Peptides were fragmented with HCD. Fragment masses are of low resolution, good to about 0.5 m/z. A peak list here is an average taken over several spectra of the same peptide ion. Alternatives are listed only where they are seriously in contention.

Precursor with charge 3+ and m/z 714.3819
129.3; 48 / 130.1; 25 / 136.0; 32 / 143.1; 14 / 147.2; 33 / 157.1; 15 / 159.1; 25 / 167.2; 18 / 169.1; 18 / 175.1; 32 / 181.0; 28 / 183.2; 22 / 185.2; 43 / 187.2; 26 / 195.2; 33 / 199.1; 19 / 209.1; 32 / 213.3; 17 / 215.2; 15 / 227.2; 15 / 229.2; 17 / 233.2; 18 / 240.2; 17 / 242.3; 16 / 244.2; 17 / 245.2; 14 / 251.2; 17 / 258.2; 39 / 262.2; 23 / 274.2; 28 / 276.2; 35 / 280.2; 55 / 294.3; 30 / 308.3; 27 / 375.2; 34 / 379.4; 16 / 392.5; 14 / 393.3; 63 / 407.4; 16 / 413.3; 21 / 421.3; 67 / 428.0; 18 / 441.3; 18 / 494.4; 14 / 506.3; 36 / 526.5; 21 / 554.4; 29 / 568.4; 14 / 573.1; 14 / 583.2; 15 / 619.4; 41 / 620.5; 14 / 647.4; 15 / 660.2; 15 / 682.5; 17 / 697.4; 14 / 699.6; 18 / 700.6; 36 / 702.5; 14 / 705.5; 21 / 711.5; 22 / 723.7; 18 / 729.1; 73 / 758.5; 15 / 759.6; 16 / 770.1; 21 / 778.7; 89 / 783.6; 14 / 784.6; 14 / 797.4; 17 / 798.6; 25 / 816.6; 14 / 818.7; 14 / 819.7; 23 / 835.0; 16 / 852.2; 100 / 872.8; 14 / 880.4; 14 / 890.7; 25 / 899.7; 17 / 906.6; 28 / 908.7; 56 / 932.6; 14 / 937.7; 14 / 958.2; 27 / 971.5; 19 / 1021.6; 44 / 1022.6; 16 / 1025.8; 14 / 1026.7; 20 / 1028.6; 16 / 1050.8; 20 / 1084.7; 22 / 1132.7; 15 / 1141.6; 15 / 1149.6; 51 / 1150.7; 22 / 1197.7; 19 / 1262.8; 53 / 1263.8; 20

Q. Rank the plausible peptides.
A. EPVLFVGHLQDSSILMVEK
Chance of being right: 99%

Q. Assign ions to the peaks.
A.
- 147.2: y1
- 209.1: b2-H2O
- 227.2: b2
- 276.2: y2
- 375.2: y3
- 421.3: b4-H2O
- 506.3: y4
- 568.4: b5-H2O or y15^3
- 619.4: y5
- 620.5: y5+i
- 700.6: y12^2
- 705.5: b13^2
- 729.1: y13^2
- 778.7: y14^2
- 818.7: b15^2
- 852.2: y15^2
- 906.6: y8
- 908.7: y16^2
- 958.2: y17^2
- 1021.6: y9
- 1022.6: y9+i
- 1132.7: y10-NH3
- 1149.6: y10
- 1150.7: y10+i
- 1262.8: y11
- 1263.8: y11+i

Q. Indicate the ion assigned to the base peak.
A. For m/z 852.2, the assignment is y15^2: the last 15 residues (FVGHLQDSSILMVEK), charge 2+.

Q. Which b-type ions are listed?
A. b2, b13 and b15.